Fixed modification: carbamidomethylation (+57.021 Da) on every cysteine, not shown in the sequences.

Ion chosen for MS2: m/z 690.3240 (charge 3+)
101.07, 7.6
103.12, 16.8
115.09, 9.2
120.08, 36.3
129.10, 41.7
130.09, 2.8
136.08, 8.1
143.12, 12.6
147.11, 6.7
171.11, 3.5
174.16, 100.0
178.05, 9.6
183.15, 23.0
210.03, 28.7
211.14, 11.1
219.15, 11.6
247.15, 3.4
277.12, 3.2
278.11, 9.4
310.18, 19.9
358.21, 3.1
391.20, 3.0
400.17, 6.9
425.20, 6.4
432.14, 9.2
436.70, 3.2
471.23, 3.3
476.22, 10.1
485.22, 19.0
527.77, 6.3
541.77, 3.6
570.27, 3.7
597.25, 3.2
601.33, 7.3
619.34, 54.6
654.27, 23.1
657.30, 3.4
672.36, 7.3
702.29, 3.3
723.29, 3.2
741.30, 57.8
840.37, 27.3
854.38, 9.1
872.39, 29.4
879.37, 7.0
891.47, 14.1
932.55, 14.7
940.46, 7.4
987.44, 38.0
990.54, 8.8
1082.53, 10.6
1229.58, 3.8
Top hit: GIDFHSSQPLFVSGGDDYK
Confidence in the match: near certain, 99%
PTMs: none
Precursor error: -1.7 ppm
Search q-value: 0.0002
From protein: Coatomer alpha subunit, putative (BN1205_090650, B9QK32)
Protein positions: 59-77
Taxon: Toxoplasma gondii
Marked peaks: y(1) at 147.11 | y(2) at 310.18 | y(3) at 425.20 | y(5) at 597.25 | y(6) at 654.27 | y(7) at 741.30 | y(8) at 840.37 | y(9) at 987.44 | b(2) at 171.11 | b(5) at 570.27 | b(6) at 657.30 | b(8) at 872.39 | b(8)++ at 436.70 | b(9)++ at 485.22 | b(10) at 1082.53 | b(10)++ at 541.77 | b(11) at 1229.58 | y(1)-H2O at 129.10 | y(1)-NH3 at 130.09 | y(7)-H2O at 723.29 | b(8)-H2O at 854.38 | b(9)-H2O++ at 476.22 | a(2) at 143.12 | internal-PL-CO at 183.15 | internal-PL at 211.14 | internal-FV-CO at 219.15 | internal-FV at 247.15 | internal-PLF at 358.21 | internal-FVSG at 391.20 | internal-PLFVSG at 601.33 | Imm-Q at 101.07 | Imm-F at 120.08 | Imm-Y at 136.08

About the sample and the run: The sample was obtained from Toxoplasma gondii RH. Conditions of this sample: strain: RH Δku80 TATi; material: tachyzoites; treatment: biotin; dose: 150 µM; time: 24 h; medium: ED1 medium in human foreskin fibroblasts; extract: streptavidin pulldown. Digestion was done with trypsin. MS instrument: Q Exactive.